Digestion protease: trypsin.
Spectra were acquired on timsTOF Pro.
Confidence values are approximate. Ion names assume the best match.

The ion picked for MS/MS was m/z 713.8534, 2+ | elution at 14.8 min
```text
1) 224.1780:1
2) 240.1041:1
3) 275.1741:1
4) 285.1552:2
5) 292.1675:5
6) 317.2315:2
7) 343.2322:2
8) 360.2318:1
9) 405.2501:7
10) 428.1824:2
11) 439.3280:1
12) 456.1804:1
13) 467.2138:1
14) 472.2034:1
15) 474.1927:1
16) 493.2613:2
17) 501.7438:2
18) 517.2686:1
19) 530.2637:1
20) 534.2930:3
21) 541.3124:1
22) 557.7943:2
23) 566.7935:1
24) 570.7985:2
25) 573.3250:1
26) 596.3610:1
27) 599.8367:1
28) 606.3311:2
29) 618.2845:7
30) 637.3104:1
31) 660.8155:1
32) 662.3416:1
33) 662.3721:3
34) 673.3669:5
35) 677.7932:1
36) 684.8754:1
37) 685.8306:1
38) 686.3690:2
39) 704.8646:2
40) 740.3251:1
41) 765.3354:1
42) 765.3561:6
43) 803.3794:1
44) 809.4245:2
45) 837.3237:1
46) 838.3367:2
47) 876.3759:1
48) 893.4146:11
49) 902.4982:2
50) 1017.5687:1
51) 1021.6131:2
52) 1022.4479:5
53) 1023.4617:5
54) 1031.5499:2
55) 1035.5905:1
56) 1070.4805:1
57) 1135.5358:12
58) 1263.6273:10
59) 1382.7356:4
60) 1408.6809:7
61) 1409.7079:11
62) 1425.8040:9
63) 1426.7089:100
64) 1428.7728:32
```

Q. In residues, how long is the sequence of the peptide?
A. A total of 11 residues.

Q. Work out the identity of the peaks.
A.
292.1675  b2
405.2501  b3
517.2686  b4-17
534.2930  b4
618.2845  y5
662.3416  b5
765.3561  y6
809.4245  b6
876.3759  y7-17
893.4146  y7
1022.4479  y8
1135.5358  y9
1263.6273  y10

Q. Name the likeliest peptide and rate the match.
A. YKIEQFEENAR (confident)

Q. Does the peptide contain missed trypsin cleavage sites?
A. 1, on the C-terminal side of K2.